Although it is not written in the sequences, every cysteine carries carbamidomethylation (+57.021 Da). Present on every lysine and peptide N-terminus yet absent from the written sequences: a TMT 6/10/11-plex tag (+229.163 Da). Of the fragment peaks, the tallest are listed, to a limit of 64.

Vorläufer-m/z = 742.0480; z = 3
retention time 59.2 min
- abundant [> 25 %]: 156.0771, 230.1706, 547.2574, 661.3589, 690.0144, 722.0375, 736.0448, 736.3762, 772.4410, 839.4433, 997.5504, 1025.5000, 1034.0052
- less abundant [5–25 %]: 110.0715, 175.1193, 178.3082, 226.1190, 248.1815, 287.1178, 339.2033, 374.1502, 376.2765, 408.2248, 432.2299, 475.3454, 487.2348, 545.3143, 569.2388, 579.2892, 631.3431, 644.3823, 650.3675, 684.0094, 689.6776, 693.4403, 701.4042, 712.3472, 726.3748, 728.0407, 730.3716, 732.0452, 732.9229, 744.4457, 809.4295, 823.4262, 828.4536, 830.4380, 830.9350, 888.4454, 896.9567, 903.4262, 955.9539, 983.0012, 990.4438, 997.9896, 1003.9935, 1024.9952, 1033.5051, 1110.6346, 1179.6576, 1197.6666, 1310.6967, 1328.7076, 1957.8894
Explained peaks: no ion series assigned
Top candidate: unknown

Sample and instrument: Sampled organism(s): Arabidopsis thaliana. Sample conditions: strain: Col-4; material: seedlings; genotype: wild type; medium: half-strength Murashige and Skoog, 1% sucrose, agar; fraction: 5. Peptides were produced with trypsin as the protease. Fragmentation by HCD; spectra measured on Orbitrap Fusion Lumos.